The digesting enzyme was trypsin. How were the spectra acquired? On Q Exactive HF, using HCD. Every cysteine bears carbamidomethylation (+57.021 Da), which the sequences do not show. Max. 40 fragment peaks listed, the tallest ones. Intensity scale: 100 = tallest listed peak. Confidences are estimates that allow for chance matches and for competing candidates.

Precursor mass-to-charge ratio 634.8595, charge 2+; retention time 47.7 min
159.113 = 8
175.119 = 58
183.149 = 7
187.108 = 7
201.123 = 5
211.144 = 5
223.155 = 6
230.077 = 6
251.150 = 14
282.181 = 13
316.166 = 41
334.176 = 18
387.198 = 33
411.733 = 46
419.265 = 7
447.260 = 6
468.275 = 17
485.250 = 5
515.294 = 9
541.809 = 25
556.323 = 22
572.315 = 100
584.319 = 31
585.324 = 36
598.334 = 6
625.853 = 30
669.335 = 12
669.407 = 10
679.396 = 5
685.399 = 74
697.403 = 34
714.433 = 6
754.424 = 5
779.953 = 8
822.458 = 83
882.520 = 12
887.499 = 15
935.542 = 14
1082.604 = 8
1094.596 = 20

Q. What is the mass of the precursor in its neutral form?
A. With 1.00728 as the proton mass, (m/z − 1.00728) × 2 = 1267.704 Da.

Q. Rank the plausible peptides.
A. VSFLHLGKPDR, confident

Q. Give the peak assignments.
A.
  175.119 y1+
  387.198 y3+
  515.294 y4+
  572.315 y5+
  685.399 y6+
  822.458 y7+
  411.733 y7++
  935.542 y8+
  468.275 y8++
  1082.604 y9+
  541.809 y9++
  585.324 y10++
  187.108 b2+
  334.176 b3+
  447.260 b4+
  584.319 b5+
  697.403 b6+
  754.424 b7+
  882.520 b8+
  1094.596 b10+
  316.166 b3-H2O+
  679.396 b6-H2O+
  159.113 a2+
  419.265 a4+
  556.323 a5+
  669.407 a6+
  625.853 p-H2O++
  223.155 internal-LH-CO
  251.150 internal-LH
  485.250 internal-SFLH

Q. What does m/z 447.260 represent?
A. The signal at m/z 447.260 corresponds to b4+, namely the first 4 residues (VSFL), charge 1+.

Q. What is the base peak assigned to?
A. The signal at m/z 572.315 is annotated y5+: the last 5 residues (GKPDR), charge 1+.